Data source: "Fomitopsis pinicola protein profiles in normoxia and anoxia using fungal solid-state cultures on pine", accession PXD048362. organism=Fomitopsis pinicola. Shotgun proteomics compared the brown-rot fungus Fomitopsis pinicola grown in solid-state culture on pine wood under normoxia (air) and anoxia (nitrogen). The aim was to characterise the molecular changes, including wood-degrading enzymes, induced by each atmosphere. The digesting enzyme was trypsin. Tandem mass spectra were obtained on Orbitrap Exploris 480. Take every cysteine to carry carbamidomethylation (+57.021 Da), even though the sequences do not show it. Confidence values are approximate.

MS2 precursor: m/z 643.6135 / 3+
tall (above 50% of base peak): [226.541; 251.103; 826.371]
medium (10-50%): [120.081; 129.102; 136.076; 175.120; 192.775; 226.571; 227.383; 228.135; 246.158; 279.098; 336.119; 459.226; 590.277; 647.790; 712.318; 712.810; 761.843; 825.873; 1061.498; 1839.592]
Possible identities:
1. DYGAVEDFDAEGEREAR	99%
Modified residues: none | Monoisotopic mass: 1927.8184 Da | Mass error: +0.1 ppm | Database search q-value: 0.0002 | Neutral mass: 1927.819 Da | Order taken from the database: D1-Y2, F8-D9, A10-E15
Explained peaks: 120.081 (F immonium) | 136.076 (Y immonium) | 175.120 (y1) | 228.135 (int GAV) | 246.158 (y2) | 251.103 (a2) | 279.098 (b2) | 336.119 (b3) | 459.226 (y8++) | 590.277 (y10++) | 647.790 (y11++) | 712.318 (y12++) | 761.843 (y13++) | 825.873 (y15++) | 826.371 (y15++ 13C)